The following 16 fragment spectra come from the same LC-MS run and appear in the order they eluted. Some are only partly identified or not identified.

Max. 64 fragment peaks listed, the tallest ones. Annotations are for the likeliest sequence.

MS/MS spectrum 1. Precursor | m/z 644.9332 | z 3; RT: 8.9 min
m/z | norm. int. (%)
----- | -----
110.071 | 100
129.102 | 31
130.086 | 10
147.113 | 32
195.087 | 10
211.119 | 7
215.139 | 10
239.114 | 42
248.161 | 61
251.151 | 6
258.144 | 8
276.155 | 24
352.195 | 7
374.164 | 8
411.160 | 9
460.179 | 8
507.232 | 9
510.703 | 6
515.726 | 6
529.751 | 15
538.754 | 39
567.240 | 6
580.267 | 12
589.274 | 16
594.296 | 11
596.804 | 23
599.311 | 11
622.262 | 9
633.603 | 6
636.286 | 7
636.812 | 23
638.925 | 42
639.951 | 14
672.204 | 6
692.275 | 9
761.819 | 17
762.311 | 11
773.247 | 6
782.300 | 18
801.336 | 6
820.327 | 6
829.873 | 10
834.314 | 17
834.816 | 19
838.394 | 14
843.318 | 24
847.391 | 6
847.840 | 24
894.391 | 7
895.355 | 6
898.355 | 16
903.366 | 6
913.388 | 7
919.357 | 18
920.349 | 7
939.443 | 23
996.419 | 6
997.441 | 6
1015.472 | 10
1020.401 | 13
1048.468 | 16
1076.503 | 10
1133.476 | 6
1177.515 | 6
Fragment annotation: {"147.113": "y1 +K", "248.161": "y2 +T", "507.232": "y5 +GSD", "622.262": "y6 +D", "782.300": "y7 +C(+57.02)", "919.357": "y8 +H", "460.179": "y8^2", "1020.401": "y9 +T", "510.703": "y9^2", "1133.476": "y10 +L", "567.240": "y10^2", "761.819": "y14^2", "847.840": "y16^2 +GN(+0.98)", "898.355": "y17^2 +T", "239.114": "b2 +HT", "411.160": "b4 +GN(+0.98)", "913.388": "b9", "843.318": "b16^2", "129.102": "y1-18", "130.086": "y1-17", "895.355": "b9-18", "996.419": "b10-18", "834.314": "b16-18^2", "834.816": "b16-17^2", "211.119": "a2", "638.925": "p-18^3", "215.139": "LT internal", "352.195": "LTH internal", "110.071": "Imm-H"}
Putative peptide: HTGN(+0.98)GATC(+57.02)LTHC(+57.02)DGSDTK
Chance of being right: 0.98
Monoisotopic mass: 1931.7738 Da; Mass error: +2.1 ppm; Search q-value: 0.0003; Measured neutral mass: 1931.778 Da

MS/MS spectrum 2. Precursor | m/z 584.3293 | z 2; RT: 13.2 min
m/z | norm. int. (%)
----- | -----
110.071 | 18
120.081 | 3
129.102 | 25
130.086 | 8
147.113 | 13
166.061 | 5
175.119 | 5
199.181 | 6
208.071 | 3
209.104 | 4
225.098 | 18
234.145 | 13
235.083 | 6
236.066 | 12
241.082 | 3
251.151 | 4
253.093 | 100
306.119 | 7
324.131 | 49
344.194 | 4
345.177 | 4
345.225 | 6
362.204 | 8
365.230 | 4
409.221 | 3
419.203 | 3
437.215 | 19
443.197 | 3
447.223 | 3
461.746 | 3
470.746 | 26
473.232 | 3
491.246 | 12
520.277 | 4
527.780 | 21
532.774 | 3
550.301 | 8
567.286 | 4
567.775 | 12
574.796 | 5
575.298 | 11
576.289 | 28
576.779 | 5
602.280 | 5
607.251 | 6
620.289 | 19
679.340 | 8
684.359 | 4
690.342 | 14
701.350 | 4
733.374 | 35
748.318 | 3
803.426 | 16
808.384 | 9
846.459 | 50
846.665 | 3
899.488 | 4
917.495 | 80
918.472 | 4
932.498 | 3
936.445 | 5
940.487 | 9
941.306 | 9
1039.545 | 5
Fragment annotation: {"175.119": "y1 +R", "345.225": "y3 +GL", "690.342": "y6 +TEN(+0.98)", "803.426": "y7 +L", "940.487": "y8 +H", "470.746": "y8^2", "1039.545": "y9 +V", "520.277": "y9^2", "365.230": "b3 +KVH", "461.746": "y8-18^2", "110.071": "Imm-H"}
Putative peptide: KVHLTEN(+0.98)GLR
Chance of being right: 0.85
Monoisotopic mass: 1166.6408 Da; Mass error: +2.8 ppm; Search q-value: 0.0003; Measured neutral mass: 1166.644 Da

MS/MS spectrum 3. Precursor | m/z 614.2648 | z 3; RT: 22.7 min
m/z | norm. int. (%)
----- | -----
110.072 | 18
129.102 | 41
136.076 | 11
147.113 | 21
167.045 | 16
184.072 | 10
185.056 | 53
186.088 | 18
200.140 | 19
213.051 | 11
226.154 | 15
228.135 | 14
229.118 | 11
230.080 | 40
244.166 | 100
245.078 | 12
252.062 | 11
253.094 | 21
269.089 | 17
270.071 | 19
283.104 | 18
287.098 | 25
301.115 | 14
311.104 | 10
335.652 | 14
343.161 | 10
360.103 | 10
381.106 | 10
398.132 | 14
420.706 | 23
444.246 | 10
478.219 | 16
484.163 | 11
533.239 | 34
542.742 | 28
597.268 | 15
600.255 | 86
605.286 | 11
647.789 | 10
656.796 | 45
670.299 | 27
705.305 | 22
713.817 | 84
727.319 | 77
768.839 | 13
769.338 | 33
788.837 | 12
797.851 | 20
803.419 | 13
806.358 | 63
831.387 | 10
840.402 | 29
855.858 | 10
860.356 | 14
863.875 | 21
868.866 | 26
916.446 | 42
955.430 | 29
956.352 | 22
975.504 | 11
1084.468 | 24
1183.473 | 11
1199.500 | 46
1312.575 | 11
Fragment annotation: {"147.113": "y1 +K", "244.166": "y2 +P", "533.239": "y4 +C(+57.02)E", "670.299": "y5 +H", "335.652": "y5^2", "727.319": "y6 +G", "840.402": "y7 +L", "420.706": "y7^2", "955.430": "y8 +D", "478.219": "y8^2", "1084.468": "y9 +E", "542.742": "y9^2", "1199.500": "y10 +D", "600.255": "y10^2", "1312.575": "y11 +L", "656.796": "y11^2", "713.817": "y12^2 +N", "806.358": "y14^2 +GQ", "863.875": "y15^2 +N(+0.98)", "230.080": "b2 +NN(+0.98)", "287.098": "b3 +G", "129.102": "y1-18", "226.154": "y2-18", "647.789": "y11-18^2", "705.305": "y12-17^2", "768.839": "y13-18^2", "769.338": "y13-17^2", "797.851": "y14-17^2", "213.051": "b2-17", "269.089": "b3-18", "270.071": "b3-17", "398.132": "b4-17", "186.088": "GQ internal", "200.140": "NL-28 internal", "228.135": "NL internal", "229.118": "LD internal", "245.078": "DE internal", "301.115": "N(+0.98)GQ internal", "343.161": "NLD internal", "360.103": "DED internal", "484.163": "GHC(+57.02)E internal", "110.072": "Imm-H"}
Putative peptide: NN(+0.98)GQNLDEDLGHC(+57.02)EPK
Chance of being right: 0.95
Monoisotopic mass: 1839.7694 Da; Mass error: +1.7 ppm; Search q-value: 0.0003; Measured neutral mass: 1839.773 Da

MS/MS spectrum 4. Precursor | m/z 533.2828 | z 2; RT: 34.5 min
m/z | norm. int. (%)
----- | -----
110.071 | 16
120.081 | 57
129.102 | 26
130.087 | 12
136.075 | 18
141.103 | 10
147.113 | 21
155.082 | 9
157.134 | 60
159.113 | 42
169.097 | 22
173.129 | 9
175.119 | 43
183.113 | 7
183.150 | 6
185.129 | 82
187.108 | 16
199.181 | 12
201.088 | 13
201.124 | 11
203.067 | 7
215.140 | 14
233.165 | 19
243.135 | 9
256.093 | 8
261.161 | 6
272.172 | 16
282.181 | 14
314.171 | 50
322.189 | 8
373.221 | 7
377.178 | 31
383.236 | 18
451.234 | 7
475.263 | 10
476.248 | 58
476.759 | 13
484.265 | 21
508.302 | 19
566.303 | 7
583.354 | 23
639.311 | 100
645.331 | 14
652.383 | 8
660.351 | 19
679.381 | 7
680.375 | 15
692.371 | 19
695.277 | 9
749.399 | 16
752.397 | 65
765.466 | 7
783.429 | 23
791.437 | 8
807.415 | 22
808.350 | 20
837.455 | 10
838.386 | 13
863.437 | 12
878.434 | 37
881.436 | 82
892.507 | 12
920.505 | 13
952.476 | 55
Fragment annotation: {"175.119": "y1 +R", "377.178": "y3 +SD", "476.248": "y4 +V", "639.311": "y5 +Y", "752.397": "y6 +L", "881.436": "y7 +E", "952.476": "y8 +A", "185.129": "b2 +LA", "314.171": "b3 +E", "157.134": "a2", "159.113": "VS-28 internal", "169.097": "VS-18 internal", "187.108": "VS internal", "201.088": "AE internal", "203.067": "SD internal", "215.140": "EL-28 internal", "243.135": "EL internal", "136.075": "Imm-Y"}
Putative peptide: LAELYVSDR
Chance of being right: 0.99
Monoisotopic mass: 1064.5502 Da; Mass error: +0.8 ppm; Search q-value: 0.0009; Measured neutral mass: 1064.551 Da

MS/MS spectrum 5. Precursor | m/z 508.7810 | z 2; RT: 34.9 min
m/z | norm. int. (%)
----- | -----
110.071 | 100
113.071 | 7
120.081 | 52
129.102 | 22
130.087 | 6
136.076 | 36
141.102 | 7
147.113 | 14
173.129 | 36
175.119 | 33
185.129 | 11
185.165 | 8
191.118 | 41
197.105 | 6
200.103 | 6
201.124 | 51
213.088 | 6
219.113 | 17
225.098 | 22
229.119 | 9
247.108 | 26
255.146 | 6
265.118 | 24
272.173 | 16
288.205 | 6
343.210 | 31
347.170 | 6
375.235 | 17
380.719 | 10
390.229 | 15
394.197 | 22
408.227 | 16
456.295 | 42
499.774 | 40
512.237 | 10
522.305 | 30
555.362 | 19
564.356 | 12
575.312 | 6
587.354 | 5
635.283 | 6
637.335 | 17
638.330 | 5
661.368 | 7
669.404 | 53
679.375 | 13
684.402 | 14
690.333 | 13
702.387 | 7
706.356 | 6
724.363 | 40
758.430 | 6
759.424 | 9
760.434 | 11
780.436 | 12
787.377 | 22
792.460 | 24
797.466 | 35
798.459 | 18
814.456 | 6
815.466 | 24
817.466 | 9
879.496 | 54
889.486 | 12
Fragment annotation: {"175.119": "y1 +R", "564.356": "y4 +LIY", "792.460": "y6 +LD", "879.496": "y7 +S", "225.098": "b2 +HS", "679.375": "b6", "661.368": "b6-18", "197.105": "a2", "499.774": "p-18^2", "110.071": "Imm-H", "136.076": "Imm-Y"}
Putative peptide: HSLDLIYR
Chance of being right: 0.98
Monoisotopic mass: 1015.5451 Da; Mass error: +2.3 ppm; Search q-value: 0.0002; Measured neutral mass: 1015.547 Da

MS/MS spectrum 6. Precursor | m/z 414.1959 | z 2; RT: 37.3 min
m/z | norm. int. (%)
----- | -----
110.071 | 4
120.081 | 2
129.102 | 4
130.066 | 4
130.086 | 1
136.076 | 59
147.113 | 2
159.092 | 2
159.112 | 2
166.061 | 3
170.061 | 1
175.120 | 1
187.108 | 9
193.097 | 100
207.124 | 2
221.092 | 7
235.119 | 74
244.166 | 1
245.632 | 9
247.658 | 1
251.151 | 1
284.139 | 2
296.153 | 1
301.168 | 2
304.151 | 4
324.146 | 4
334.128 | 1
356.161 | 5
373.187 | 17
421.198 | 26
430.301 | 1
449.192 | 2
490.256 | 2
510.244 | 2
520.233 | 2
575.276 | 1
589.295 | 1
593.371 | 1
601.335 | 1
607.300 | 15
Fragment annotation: {"187.108": "y2 +PA", "373.187": "y3 +W", "510.244": "y4 +H", "607.300": "y5 +P", "304.151": "y5^2", "221.092": "b2 +GY", "193.097": "a2", "207.124": "PH-28 internal", "235.119": "PH internal", "284.139": "WP internal", "296.153": "HW-28 internal", "324.146": "HW internal", "421.198": "PHW internal", "110.071": "Imm-H", "136.076": "Imm-Y", "159.092": "Imm-W"}
Putative peptide: GYPHWPA
Chance of being right: 0.90
Monoisotopic mass: 826.3762 Da; Mass error: +1.2 ppm; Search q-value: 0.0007; Measured neutral mass: 826.377 Da

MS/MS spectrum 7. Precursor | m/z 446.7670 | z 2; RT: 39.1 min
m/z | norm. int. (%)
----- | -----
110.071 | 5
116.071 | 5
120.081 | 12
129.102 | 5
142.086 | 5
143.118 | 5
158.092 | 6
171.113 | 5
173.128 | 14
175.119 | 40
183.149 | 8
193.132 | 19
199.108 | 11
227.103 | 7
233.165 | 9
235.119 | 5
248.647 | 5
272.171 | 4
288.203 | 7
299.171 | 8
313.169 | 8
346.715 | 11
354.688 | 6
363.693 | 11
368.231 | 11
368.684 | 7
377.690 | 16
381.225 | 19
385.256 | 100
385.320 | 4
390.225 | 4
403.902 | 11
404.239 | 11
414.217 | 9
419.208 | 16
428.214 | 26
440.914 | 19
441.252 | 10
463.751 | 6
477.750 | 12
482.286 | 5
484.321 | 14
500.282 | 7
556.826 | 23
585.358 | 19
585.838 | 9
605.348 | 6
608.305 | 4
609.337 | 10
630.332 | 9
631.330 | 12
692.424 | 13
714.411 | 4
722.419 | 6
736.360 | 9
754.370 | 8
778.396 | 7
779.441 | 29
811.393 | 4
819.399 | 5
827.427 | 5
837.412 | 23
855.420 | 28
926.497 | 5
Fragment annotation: {"381.225": "y3 +PHK", "609.337": "y5 +EV", "722.419": "y6 +I", "779.441": "y7 +G", "390.225": "y7^2", "171.113": "b2 +IG", "129.102": "y1-18", "143.118": "a2", "110.071": "Imm-H"}
Putative peptide: IGIEVPHK
Chance of being right: 0.55
Measured neutral mass: 891.519 Da

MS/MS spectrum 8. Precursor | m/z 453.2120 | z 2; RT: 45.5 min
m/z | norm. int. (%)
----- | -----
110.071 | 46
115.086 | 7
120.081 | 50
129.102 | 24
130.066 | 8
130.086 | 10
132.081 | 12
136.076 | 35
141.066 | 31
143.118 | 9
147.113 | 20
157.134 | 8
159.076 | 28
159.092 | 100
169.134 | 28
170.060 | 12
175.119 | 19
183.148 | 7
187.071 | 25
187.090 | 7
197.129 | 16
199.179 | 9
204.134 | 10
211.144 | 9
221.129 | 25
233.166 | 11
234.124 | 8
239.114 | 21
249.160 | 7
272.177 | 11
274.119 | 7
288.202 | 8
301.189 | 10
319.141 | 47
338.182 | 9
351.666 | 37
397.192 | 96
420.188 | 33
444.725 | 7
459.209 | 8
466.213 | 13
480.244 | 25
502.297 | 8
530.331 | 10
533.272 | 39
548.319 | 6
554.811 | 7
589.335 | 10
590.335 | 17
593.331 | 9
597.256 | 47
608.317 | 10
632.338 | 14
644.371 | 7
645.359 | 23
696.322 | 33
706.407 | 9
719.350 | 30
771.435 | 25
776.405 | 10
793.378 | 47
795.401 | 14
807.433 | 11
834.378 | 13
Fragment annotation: {"319.141": "y2 +HY", "420.188": "y3 +T", "533.272": "y4 +L", "719.350": "y5 +W", "834.378": "y6 +D", "187.071": "b2 +AD", "159.076": "a2", "110.071": "Imm-H", "136.076": "Imm-Y", "159.092": "Imm-W"}
Putative peptide: ADWLTHY
Chance of being right: 0.98
Monoisotopic mass: 904.4079 Da; Mass error: +1.7 ppm; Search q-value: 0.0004; Measured neutral mass: 904.409 Da

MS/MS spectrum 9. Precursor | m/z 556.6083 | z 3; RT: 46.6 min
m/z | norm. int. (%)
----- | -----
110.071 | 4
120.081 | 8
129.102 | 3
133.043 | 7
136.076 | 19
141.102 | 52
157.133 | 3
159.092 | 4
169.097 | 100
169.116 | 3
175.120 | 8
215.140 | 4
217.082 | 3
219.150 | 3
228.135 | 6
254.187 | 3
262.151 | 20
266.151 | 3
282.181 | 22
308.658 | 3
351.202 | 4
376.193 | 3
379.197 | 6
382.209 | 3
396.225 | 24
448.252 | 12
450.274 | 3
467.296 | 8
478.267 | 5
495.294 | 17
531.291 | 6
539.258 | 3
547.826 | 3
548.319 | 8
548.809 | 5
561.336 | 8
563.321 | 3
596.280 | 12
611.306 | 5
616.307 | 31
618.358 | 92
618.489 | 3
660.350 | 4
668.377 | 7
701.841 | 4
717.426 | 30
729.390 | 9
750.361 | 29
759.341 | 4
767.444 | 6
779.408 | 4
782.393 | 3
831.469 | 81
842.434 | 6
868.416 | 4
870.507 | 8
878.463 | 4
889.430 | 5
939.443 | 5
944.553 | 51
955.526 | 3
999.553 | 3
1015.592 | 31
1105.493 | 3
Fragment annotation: {"175.120": "y1 +R", "262.151": "y2 +S", "616.307": "y6", "308.658": "y6^2", "729.390": "y7 +I", "889.430": "y8 +C(+57.02)", "1105.493": "y10 +TD", "701.841": "y13^2 +PSL", "750.361": "y14^2 +P", "169.097": "b2 +AP", "266.151": "b3 +P", "563.321": "b6 +PSL", "779.408": "b8 +TD", "141.102": "a2", "379.197": "PPPS internal", "611.306": "PPSLTD internal", "133.043": "Imm-C(cam)"}
Putative peptide: APPPSLTDC(+57.02)IGT(-18.01)VDSR
Chance of being right: 0.55
Not ruled out: APPPSLTDC(+57.02)IGTVD(-18.01)SR [0.35]
Measured neutral mass: 1666.803 Da

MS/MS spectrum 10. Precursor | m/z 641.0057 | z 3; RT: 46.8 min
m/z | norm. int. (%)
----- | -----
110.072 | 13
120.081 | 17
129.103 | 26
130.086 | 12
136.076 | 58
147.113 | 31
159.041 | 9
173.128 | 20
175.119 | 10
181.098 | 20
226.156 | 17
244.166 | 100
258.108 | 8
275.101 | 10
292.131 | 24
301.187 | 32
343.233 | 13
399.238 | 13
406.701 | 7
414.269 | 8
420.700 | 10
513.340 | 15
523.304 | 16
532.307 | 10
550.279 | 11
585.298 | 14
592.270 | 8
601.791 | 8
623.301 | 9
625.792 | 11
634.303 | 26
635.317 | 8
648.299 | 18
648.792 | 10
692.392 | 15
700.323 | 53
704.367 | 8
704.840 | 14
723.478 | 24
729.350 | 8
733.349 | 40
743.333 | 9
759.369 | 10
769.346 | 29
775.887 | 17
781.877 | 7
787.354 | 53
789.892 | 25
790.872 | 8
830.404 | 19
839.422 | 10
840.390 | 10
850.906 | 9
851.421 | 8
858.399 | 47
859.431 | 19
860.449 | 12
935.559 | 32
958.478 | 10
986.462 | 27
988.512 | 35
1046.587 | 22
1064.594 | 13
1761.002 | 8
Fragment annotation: {"147.113": "y1 +K", "244.166": "y2 +P", "343.233": "y3 +V", "513.340": "y5 +GL", "723.478": "y7 +PI", "935.559": "y9 +ET(-18.01)", "532.307": "y10^2 +Q", "399.238": "b3 +RLE", "585.298": "b5 +GE", "700.323": "b6 +D", "787.354": "b7 +S", "858.399": "b8 +A", "986.462": "b9 +Q", "648.299": "b12^2 +ET(-18.01)P", "704.840": "b13^2 +I", "733.349": "b14^2 +G", "789.892": "b15^2 +L", "839.422": "b16^2 +V", "129.103": "y1-18", "130.086": "y1-17", "226.156": "y2-18", "1046.587": "y10-17", "523.304": "y10-18^2", "769.346": "b7-18", "840.390": "b8-18", "420.700": "b8-18^2", "830.404": "a8", "181.098": "T(-18.01)P internal", "258.108": "QE internal"}
Putative peptide: RLEGEDSAQET(-18.01)PIGLVPK
Chance of being right: 0.70
Not ruled out: RLEGEDSAQE(-18.01)TPIGLVPK [0.20]
Measured neutral mass: 1919.995 Da

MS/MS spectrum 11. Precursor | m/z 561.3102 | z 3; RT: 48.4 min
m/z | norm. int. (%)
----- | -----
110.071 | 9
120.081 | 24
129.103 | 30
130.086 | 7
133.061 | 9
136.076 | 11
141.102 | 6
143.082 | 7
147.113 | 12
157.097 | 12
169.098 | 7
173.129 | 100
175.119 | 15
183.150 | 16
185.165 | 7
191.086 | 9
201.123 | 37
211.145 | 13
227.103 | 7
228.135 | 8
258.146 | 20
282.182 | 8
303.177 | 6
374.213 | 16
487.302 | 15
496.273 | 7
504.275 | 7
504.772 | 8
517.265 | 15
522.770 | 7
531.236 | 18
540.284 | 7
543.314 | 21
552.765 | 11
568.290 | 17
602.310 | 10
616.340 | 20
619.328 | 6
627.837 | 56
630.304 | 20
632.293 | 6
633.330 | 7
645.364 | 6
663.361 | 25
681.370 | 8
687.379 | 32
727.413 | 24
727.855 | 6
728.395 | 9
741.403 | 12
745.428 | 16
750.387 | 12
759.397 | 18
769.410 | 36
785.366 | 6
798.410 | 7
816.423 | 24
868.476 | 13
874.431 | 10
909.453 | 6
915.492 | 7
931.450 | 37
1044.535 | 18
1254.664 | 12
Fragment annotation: {"147.113": "y1 +K", "517.265": "y5", "645.364": "y6 +K", "759.397": "y7 +N", "874.431": "y8 +N(+0.98)", "931.450": "y9 +G", "1044.535": "y10 +L", "522.770": "y10^2", "1254.664": "y12 +PL", "627.837": "y12^2", "663.361": "y13^2 +A", "741.403": "y15^2 +GV", "201.123": "b2 +SL", "258.146": "b3 +G", "129.103": "y1-18", "130.086": "y1-17", "619.328": "y12-17^2", "173.129": "a2", "228.135": "GVA internal", "282.182": "APL internal"}
Putative peptide: SLGVAPLLGN(+0.98)NKPDASK
Chance of being right: 0.95
Monoisotopic mass: 1680.9046 Da; Mass error: +2.4 ppm; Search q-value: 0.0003; Measured neutral mass: 1680.909 Da

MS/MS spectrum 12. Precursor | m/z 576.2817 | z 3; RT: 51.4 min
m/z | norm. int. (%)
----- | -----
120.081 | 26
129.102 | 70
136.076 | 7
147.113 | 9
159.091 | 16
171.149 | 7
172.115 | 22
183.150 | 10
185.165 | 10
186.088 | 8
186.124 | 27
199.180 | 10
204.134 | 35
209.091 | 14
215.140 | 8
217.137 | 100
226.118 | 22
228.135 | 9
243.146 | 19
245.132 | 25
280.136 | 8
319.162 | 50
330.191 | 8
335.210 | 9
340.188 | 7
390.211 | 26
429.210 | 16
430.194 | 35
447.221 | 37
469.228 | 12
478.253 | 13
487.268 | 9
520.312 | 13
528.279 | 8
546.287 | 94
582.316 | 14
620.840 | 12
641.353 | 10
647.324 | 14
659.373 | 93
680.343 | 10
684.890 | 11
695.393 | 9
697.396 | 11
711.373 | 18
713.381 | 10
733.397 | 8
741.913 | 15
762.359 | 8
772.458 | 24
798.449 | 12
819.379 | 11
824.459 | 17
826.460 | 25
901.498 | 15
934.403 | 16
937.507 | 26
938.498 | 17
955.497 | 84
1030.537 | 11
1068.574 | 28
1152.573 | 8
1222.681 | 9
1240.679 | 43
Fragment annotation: {"390.211": "y3 +TNR", "647.324": "y5 +AW", "762.359": "y6 +D", "819.379": "y7 +G", "934.403": "y8 +D", "680.343": "b5", "280.136": "y4-17^2", "120.081": "Imm-F", "159.091": "Imm-W"}
Putative peptide: FKEQFLDGDAWTNR
Chance of being right: 0.80
Measured neutral mass: 1725.823 Da

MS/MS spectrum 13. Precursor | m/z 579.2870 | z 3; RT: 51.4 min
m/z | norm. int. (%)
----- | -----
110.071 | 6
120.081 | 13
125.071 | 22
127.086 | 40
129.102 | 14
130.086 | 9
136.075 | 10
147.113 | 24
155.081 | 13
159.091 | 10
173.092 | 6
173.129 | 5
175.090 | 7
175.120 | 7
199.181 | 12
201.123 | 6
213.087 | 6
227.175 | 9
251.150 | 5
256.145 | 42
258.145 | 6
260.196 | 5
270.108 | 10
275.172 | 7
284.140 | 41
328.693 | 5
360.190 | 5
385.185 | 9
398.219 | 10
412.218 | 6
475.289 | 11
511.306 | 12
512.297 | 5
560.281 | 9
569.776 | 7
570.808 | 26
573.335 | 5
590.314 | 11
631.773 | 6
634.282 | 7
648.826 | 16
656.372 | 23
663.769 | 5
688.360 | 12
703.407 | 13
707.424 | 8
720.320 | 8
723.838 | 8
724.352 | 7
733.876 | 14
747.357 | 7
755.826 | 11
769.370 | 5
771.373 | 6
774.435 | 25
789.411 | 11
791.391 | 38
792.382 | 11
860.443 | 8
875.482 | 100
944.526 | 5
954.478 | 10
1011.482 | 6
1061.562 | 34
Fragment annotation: no assignments
Putative peptide: unassigned
Measured neutral mass: 1734.839 Da

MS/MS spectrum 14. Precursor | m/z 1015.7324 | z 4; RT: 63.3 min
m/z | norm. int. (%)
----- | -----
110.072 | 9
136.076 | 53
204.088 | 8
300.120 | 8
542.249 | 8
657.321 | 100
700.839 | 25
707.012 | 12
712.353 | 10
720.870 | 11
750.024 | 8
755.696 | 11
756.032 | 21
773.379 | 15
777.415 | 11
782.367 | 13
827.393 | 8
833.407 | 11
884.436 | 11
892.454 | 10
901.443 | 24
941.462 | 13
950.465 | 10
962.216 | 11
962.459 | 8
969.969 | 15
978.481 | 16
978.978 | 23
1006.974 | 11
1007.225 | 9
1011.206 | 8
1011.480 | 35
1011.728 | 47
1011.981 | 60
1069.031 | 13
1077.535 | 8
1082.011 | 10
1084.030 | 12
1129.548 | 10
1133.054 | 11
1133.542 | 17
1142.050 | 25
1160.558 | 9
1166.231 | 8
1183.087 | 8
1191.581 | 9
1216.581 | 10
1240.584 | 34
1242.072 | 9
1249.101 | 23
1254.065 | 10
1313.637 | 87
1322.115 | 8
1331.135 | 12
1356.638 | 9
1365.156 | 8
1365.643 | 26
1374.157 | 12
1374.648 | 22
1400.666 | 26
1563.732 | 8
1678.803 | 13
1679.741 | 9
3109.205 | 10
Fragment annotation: {"773.379": "y7", "901.443": "y8 +Q", "1129.548": "y10 +DI", "1216.581": "y11 +S", "1313.637": "y12 +P", "657.321": "y12^2", "1400.666": "y13 +S", "700.839": "y13^2", "1563.732": "y14 +Y", "782.367": "y14^2", "1254.065": "y23^2", "1133.542": "y32^3", "720.870": "b14^2", "777.415": "b15^2 +I", "892.454": "b17^2 +TE", "978.481": "b19^2 +N(+0.98)G", "1077.535": "b21^2 +PT", "1142.050": "b22^2 +E", "1191.581": "b23^2 +V", "1249.101": "b24^2 +D", "1374.157": "b26^2 +YS", "712.353": "b14-17^2", "941.462": "b18-17^2", "969.969": "b19-17^2", "1069.031": "b21-17^2", "1133.054": "b22-18^2", "1183.087": "b23-17^2", "1240.584": "b24-17^2", "1322.115": "b25-17^2", "1365.156": "b26-18^2", "1365.643": "b26-17^2", "1011.480": "p-17^4", "300.120": "SPD internal", "542.249": "PTEVD internal", "110.072": "Imm-H", "136.076": "Imm-Y", "978.978": "b19^2 iso1", "1011.728": "p-17^4 iso1", "1011.981": "p-17^4 iso2", "1374.648": "b26^2 iso1"}
Putative peptide: QSPDHPTLGASVLHITEN(+0.98)GPTEVDYSPSDIQDSSLSHK
Chance of being right: 0.80
Measured neutral mass: 4058.900 Da

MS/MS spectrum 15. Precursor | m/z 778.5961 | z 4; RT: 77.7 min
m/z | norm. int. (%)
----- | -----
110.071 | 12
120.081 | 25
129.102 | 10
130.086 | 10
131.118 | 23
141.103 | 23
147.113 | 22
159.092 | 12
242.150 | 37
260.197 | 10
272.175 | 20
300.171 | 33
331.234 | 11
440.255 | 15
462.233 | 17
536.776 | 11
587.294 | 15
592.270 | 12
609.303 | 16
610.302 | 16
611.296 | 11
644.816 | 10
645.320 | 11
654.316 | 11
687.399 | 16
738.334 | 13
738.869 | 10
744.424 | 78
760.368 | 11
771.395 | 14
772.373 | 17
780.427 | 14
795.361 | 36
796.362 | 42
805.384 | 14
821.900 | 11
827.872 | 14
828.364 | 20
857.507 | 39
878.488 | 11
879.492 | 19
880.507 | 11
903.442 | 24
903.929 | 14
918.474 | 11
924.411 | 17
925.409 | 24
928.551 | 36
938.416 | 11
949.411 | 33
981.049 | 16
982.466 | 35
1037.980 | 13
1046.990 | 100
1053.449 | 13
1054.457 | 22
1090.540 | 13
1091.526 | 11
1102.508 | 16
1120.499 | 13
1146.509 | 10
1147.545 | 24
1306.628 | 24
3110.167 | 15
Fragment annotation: {"592.270": "y4", "587.294": "y9^2", "827.872": "y14^2", "949.411": "y16^2 +N(+0.98)Q", "1120.499": "y19^2 +NDL", "300.171": "b2 +LW", "1054.457": "y18-18^2", "272.175": "a2", "110.071": "Imm-H", "120.081": "Imm-F", "159.092": "Imm-W"}
Putative peptide: LWLDNTENDLN(+0.98)QGDDHGFSPLHWAC(+57.02)R
Chance of being right: 0.50
Measured neutral mass: 3110.355 Da

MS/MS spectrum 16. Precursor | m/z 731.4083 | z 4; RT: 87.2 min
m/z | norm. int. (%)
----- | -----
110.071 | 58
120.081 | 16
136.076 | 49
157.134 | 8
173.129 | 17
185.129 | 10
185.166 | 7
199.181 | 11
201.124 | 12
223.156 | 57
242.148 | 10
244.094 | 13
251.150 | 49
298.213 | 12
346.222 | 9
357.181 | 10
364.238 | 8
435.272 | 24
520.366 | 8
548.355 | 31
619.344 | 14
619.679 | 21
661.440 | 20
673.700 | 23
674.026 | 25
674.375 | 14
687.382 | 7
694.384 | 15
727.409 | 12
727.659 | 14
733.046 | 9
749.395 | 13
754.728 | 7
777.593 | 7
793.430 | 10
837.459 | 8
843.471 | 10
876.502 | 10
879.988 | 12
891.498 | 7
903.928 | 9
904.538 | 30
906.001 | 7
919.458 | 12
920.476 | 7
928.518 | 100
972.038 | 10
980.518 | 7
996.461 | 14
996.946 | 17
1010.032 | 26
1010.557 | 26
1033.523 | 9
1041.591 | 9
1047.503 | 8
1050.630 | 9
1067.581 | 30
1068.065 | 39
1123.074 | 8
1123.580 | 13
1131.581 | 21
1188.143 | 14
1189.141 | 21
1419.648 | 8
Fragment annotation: {"843.471": "y7", "980.518": "y8 +H", "879.988": "y15^2", "928.518": "y16^2 +P", "619.344": "y16^3", "1010.032": "y17^2 +Y", "673.700": "y17^3", "1131.581": "y19^2 +QD", "754.728": "y19^3", "1188.143": "y20^2 +L", "891.498": "y23^3 +LAI", "251.150": "b2 +HI", "364.238": "b3 +L", "435.272": "b4 +A", "548.355": "b5 +I", "661.440": "b6 +L", "904.538": "b8 +QD", "1067.581": "b9 +Y", "972.038": "b17^2", "357.181": "y6-17^2", "1123.074": "y19-17^2", "346.222": "b3-18", "674.375": "b12-17^2", "906.001": "b16-17^2", "223.156": "a2", "157.134": "LA-28 internal", "173.129": "SL-28 internal", "185.129": "LA internal", "201.124": "SL internal", "242.148": "LQ internal", "244.094": "QD internal", "298.213": "ILA internal", "110.071": "Imm-H", "136.076": "Imm-Y", "619.679": "y16^3 iso1", "1123.580": "y19-17^2 iso1"}
Putative peptide: HILAILQDYPSLRPPIDHLCELLPR
Chance of being right: 0.90
Monoisotopic mass: 2921.5950 Da; Mass error: +3.1 ppm; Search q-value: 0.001; Measured neutral mass: 2921.604 Da

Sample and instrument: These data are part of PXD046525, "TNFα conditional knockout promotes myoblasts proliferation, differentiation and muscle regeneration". Sample: Mus musculus. enzyme=trypsin. The peptide ions were fragmented by HCD; the mass spectrometer was Orbitrap Exploris 480.